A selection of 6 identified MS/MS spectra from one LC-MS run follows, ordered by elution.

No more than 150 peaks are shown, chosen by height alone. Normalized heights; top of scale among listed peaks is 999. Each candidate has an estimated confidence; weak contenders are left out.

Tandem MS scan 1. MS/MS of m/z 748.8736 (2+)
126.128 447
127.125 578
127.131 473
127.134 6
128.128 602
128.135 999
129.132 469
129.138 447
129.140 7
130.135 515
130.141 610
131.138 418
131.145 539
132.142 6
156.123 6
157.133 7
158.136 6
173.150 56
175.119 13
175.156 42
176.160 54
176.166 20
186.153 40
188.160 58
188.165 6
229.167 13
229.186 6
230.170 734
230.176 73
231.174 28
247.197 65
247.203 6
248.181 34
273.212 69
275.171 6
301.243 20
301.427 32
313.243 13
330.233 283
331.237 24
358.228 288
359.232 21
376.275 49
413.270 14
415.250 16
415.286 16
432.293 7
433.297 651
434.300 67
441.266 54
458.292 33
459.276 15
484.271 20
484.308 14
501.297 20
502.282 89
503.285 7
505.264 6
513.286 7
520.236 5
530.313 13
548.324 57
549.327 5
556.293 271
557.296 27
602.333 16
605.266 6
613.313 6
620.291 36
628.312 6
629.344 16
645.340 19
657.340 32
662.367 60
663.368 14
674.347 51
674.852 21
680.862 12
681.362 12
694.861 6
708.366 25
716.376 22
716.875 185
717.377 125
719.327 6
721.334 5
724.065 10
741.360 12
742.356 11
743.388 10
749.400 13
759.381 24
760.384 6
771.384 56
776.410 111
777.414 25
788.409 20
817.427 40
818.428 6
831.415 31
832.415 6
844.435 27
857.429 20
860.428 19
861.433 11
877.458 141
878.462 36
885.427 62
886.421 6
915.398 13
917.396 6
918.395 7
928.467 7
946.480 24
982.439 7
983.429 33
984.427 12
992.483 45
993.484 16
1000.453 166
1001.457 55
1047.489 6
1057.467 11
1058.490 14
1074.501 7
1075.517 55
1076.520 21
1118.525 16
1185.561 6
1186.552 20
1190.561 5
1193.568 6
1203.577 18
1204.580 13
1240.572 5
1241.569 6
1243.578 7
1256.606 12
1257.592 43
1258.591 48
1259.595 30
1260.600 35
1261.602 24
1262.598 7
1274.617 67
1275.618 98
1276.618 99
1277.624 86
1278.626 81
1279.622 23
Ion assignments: 376.275 y1; 433.297 y2; 548.324 y3; 662.367 y4; 776.410 y5; 877.458 y6; 992.483 y7; 358.228 b1; 505.264 b2; 620.291 b3; 721.334 b4; 415.286 y2-H2O; 530.313 y3-H2O; 645.340 y4-NH3; 759.381 y5-NH3; 860.428 y6-NH3; 1075.517 y8-CH4SO; 441.266 b2-CH4SO; 556.293 b3-CH4SO; 657.340 b4-CH4SO; 771.384 b5-CH4SO; 885.427 b6-CH4SO; 1000.453 b7-CH4SO; 330.233 a1; 716.875 p-CH4SO 2+; 230.170 tag ion; 126.128 reporter; 127.125 reporter; 127.131 reporter; 127.134 reporter; 128.128 reporter; 128.135 reporter; 129.132 reporter; 129.138 reporter; 129.140 reporter; 130.135 reporter; 130.141 reporter; 131.138 reporter; 131.145 reporter; 132.142 reporter 13C; 231.174 tag ion 13C; 331.237 a1 13C; 359.232 b1 13C; 434.300 y2 13C; 549.327 y3 13C; 557.296 b3-CH4SO 13C; 663.368 y4 13C; 717.377 p-CH4SO 2+ 13C; 760.384 y5-NH3 13C; 777.414 y5 13C; 861.433 y6-NH3 13C; 878.462 y6 13C; 993.484 y7 13C; 1001.457 b7-CH4SO 13C; 1076.520 y8-CH4SO 13C
Candidates: {"(+229.16)-QM(+15.99)DTNNDGK(+229.16)": 0.99}
Mods: a TMT 6/10/11-plex tag on the N-terminus, oxidation on M2 and a TMT 6/10/11-plex tag on K9; Precursor mass error: -1.1 ppm; Matched intensity: 82%; Order taken from the database: none

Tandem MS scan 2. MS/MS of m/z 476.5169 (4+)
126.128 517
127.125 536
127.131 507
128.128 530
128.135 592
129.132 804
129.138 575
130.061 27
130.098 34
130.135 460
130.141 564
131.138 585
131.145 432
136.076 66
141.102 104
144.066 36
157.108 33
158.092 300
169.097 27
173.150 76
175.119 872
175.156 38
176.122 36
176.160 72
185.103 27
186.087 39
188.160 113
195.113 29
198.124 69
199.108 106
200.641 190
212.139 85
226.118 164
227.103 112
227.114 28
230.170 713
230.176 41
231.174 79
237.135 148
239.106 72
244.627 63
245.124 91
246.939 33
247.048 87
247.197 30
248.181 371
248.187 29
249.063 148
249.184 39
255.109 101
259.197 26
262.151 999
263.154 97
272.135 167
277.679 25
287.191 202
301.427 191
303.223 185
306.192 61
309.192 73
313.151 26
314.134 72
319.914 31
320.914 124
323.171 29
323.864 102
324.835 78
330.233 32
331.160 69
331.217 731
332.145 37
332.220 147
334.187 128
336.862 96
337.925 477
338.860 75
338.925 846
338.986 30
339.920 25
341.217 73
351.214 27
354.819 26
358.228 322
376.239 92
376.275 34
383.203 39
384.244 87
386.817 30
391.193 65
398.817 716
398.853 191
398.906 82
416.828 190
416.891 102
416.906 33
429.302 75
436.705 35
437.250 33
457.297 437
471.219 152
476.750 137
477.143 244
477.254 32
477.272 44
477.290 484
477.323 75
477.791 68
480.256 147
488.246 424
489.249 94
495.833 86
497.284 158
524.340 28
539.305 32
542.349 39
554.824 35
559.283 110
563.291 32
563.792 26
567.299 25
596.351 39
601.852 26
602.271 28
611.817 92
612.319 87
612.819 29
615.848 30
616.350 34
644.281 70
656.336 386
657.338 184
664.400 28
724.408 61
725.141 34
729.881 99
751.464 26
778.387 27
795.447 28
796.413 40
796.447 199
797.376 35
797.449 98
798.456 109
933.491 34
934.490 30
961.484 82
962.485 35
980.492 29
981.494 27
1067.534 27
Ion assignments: 175.119 y1; 262.151 y2; 391.193 y3; 488.246 y4; 244.627 y4 2+; 559.283 y5; 656.336 y6; 563.291 y10 2+; 611.817 y11 2+; 331.217 b1; 341.217 b4 2+; 157.108 y1-H2O; 158.092 y1-NH3; 245.124 y2-NH3; 471.219 y4-NH3; 980.492 y9-NH3; 729.881 y13-NH3 2+; 664.400 b4-NH3; 615.848 b9-NH3 2+; 303.223 a1; 314.134 PES internal; 351.214 PPR internal; 567.299 PQGQR internal; 230.170 tag ion; 126.128 reporter; 127.125 reporter; 127.131 reporter; 128.128 reporter; 128.135 reporter; 129.132 reporter; 129.138 reporter; 130.135 reporter; 130.141 reporter; 131.138 reporter; 131.145 reporter; 176.122 y1 13C; 231.174 tag ion 13C; 263.154 y2 13C; 332.220 b1 13C; 489.249 y4 13C; 563.792 y10 2+ 13C; 612.319 y11 2+ 13C; 612.819 y11 2+ 13C2; 616.350 b9-NH3 2+ 13C; 657.338 y6 13C; 981.494 y9-NH3 13C
Candidates: {"(+229.16)-TPPRPQGQRPAPESR": 0.99}
Mods: a TMT 6/10/11-plex tag on the N-terminus; Precursor mass error: -0.1 ppm; Matched intensity: 54%; Order taken from the database: P2-R4, Q6-R9

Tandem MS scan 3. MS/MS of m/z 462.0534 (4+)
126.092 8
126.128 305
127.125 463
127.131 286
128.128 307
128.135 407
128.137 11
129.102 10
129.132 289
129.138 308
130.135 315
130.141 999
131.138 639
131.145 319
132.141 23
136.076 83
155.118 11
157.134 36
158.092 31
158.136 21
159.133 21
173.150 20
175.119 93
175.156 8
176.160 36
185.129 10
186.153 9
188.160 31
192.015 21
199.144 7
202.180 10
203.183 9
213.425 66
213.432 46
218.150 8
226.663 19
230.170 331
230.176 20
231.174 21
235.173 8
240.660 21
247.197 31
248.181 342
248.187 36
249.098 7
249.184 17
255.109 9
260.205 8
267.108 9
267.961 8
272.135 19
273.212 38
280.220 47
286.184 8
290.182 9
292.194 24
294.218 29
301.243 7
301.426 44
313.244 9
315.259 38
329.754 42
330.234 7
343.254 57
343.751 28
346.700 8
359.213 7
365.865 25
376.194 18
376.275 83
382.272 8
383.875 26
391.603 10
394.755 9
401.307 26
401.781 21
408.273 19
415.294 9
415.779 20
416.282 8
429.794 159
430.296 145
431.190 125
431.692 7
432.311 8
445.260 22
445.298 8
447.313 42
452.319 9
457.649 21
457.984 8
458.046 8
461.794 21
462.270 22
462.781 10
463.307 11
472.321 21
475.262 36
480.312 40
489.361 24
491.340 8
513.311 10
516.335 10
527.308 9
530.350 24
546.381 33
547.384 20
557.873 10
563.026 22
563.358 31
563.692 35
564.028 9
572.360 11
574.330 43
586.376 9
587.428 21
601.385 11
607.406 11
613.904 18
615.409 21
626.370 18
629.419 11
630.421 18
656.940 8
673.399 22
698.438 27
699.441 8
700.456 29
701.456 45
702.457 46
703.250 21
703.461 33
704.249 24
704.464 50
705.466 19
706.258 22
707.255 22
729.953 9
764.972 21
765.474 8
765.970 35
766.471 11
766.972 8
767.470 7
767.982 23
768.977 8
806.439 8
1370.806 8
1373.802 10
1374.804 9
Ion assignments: 175.119 y1; 376.194 y3; 475.262 y4; 574.330 y5; 673.399 y6; 587.428 b1; 294.218 b1 2+; 408.273 b3 2+; 391.603 b4 3+; 457.649 b6 3+; 158.092 y1-NH3; 272.135 y2-NH3; 230.170 tag ion; 126.128 reporter; 127.125 reporter; 127.131 reporter; 128.128 reporter; 128.135 reporter; 128.137 reporter; 129.132 reporter; 129.138 reporter; 130.135 reporter; 130.141 reporter; 131.138 reporter; 131.145 reporter; 132.141 reporter 13C; 231.174 tag ion 13C; 457.984 b6 3+ 13C
Candidates: {"(+229.16)-K(+229.16)VEK(+229.16)VVVSNR": 0.90}
Mods: a TMT 6/10/11-plex tag on the N-terminus, a TMT 6/10/11-plex tag on K1 and a TMT 6/10/11-plex tag on K4; Precursor mass error: +1.6 ppm; Matched intensity: 63%; Order taken from the database: V2-E3, S8-N9

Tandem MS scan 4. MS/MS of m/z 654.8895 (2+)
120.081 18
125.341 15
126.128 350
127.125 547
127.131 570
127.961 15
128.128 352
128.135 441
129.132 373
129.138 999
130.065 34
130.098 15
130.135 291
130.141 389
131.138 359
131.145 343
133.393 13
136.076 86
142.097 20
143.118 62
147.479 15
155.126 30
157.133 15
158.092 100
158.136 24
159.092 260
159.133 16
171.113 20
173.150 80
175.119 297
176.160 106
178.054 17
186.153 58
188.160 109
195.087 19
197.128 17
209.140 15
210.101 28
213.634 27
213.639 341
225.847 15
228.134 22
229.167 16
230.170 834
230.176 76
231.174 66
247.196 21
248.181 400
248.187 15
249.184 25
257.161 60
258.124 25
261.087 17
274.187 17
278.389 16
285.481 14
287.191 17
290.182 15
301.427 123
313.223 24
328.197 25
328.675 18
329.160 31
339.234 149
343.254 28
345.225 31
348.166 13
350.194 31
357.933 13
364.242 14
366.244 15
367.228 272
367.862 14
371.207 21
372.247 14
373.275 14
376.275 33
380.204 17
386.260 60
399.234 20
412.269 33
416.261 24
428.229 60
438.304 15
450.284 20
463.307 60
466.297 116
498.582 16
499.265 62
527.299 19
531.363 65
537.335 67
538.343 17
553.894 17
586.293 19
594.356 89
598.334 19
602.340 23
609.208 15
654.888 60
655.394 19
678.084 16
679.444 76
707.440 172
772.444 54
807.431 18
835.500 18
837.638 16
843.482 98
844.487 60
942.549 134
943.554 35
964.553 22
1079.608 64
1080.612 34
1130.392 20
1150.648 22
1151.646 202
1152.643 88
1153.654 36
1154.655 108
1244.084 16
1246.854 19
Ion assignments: 175.119 y1; 274.187 y2; 345.225 y3; 416.261 y4; 602.340 y5; 772.444 y7; 843.482 y8; 942.549 y9; 367.228 b1; 466.297 b2; 537.335 b3; 594.356 b4; 707.440 b5; 964.553 b7; 158.092 y1-NH3; 257.161 y2-NH3; 328.197 y3-NH3; 399.234 y4-NH3; 339.234 a1; 438.304 a2; 679.444 a5; 654.888 p 2+; 228.134 VAG internal; 329.160 WAA internal; 371.207 LWA internal; 428.229 AGLW internal; 159.092 imm W; 230.170 tag ion; 126.128 reporter; 127.125 reporter; 127.131 reporter; 128.128 reporter; 128.135 reporter; 129.132 reporter; 129.138 reporter; 130.135 reporter; 130.141 reporter; 131.138 reporter; 131.145 reporter; 231.174 tag ion 13C; 538.343 b3 13C; 655.394 p 2+ 13C; 844.487 y8 13C; 943.554 y9 13C
Candidates: {"(+229.16)-HVAGLWAAVR": 0.99}
Mods: a TMT 6/10/11-plex tag on the N-terminus; Precursor mass error: -1.6 ppm; Matched intensity: 71%; Order taken from the database: none

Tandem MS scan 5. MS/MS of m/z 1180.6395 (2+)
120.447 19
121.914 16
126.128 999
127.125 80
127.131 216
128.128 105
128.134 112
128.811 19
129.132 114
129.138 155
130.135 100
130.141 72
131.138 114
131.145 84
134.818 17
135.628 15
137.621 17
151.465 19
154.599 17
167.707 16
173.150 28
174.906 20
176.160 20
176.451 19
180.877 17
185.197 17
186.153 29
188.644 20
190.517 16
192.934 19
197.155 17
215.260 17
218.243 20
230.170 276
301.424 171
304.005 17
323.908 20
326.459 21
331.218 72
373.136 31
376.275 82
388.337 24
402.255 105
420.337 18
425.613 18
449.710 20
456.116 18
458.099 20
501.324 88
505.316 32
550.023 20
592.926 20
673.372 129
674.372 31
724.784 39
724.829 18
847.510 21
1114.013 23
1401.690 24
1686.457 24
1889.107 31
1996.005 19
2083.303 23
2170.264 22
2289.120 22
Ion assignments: 376.275 y1; 505.316 y2; 847.510 y5; 331.218 b1; 402.255 b2; 501.324 b3; 673.372 b5; 373.136 NEE internal; 230.170 tag ion; 126.128 reporter; 127.125 reporter; 127.131 reporter; 128.128 reporter; 128.134 reporter; 129.132 reporter; 129.138 reporter; 130.135 reporter; 130.141 reporter; 131.138 reporter; 131.145 reporter; 674.372 b5 13C
Candidates: {"(+229.16)-TAVGDLNQNEEILQTEK(+229.16)": 0.90}
Mods: a TMT 6/10/11-plex tag on the N-terminus and a TMT 6/10/11-plex tag on K17; Precursor mass error: +0.3 ppm; Matched intensity: 74%; Order taken from the database: G4-D5, L6-I12, L13-T15

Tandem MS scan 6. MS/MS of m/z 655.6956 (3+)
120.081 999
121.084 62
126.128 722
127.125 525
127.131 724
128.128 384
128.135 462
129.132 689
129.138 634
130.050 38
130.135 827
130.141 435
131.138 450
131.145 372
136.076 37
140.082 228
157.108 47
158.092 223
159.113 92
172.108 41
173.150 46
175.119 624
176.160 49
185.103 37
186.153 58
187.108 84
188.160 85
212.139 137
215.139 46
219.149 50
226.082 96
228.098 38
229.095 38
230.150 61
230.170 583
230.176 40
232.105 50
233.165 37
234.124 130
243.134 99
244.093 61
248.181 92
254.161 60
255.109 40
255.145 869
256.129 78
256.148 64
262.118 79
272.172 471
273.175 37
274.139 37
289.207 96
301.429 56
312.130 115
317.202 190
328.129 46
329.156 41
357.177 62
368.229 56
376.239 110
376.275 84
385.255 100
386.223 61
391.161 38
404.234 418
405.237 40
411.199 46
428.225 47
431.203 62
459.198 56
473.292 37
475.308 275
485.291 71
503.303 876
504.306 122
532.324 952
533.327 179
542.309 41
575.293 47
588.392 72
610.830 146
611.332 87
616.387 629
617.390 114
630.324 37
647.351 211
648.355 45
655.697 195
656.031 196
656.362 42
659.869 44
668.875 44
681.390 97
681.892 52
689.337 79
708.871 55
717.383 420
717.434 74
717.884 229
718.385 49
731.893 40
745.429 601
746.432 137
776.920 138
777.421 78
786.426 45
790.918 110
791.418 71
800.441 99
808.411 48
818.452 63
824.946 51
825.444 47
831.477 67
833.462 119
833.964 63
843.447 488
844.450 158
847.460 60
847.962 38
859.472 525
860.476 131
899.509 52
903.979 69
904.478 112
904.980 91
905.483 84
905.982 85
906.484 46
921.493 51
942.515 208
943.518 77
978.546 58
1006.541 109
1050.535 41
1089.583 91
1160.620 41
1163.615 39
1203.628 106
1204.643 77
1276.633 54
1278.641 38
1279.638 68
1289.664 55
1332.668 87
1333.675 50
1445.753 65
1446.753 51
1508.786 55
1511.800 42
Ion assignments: 175.119 y1; 272.172 y2; 385.255 y3; 532.324 y4; 647.351 y5; 610.830 y10 2+; 731.893 y12 2+; 824.946 y14 2+; 317.202 b1; 404.234 b2; 503.303 b3; 616.387 b4; 745.429 b5; 859.472 b6; 1006.541 b7; 659.869 b10 2+; 717.383 b11 2+; 790.918 b12 2+; 847.460 b13 2+; 157.108 y1-H2O; 158.092 y1-NH3; 254.161 y2-H2O; 255.145 y2-NH3; 368.229 y3-NH3; 630.324 y5-NH3; 786.426 y6-NH3; 843.447 y7-NH3; 942.515 y8-NH3; 1089.583 y9-NH3; 1203.628 y10-NH3; 1332.668 y11-NH3; 1445.753 y12-NH3; 386.223 b2-H2O; 485.291 b3-H2O; 708.871 b11-NH3 2+; 289.207 a1; 376.239 a2; 475.308 a3; 588.392 a4; 717.434 a5; 831.477 a6; 978.546 a7; 655.697 p 3+; 159.113 SV-CO internal; 187.108 SV internal; 215.139 LE-CO internal; 226.082 EN-H2O internal; 234.124 NF-CO internal; 243.134 LE internal; 244.093 EN internal; 262.118 NF internal; 329.156 GRD internal; 357.177 LEN internal; 391.161 ENF internal; 428.225 VGRD internal; 120.081 imm F; 230.170 tag ion; 126.128 reporter; 127.125 reporter; 127.131 reporter; 128.128 reporter; 128.135 reporter; 129.132 reporter; 129.138 reporter; 130.135 reporter; 130.141 reporter; 131.138 reporter; 131.145 reporter; 121.084 imm F 13C; 256.148 y2-NH3 13C; 273.175 y2 13C; 405.237 b2 13C; 504.306 b3 13C; 533.327 y4 13C; 611.332 y10 2+ 13C; 617.390 b4 13C; 648.355 y5 13C; 656.031 p 3+ 13C; 656.362 p 3+ 13C2; 717.884 b11 2+ 13C; 718.385 b11 2+ 13C2; 746.432 b5 13C; 791.418 b12 2+ 13C; 825.444 y14 2+ 13C; 844.450 y7-NH3 13C; 847.962 b13 2+ 13C; 860.476 b6 13C; 943.518 y8-NH3 13C; 1333.675 y11-NH3 13C; 1446.753 y12-NH3 13C
Candidates: {"(+229.16)-SSVLENFVGRDFLPR": 0.99}
Mods: a TMT 6/10/11-plex tag on the N-terminus; Precursor mass error: -1.7 ppm; Matched intensity: 84%; Order taken from the database: V8-R10

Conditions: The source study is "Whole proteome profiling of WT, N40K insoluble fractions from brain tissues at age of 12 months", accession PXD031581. Taxon: Mus musculus. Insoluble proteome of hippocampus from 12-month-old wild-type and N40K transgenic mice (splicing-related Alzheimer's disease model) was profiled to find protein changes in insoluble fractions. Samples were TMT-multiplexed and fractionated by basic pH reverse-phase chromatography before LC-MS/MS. Cleaved with trypsin. The mass spectrometer used was Q Exactive HF, with HCD as the fragmentation method.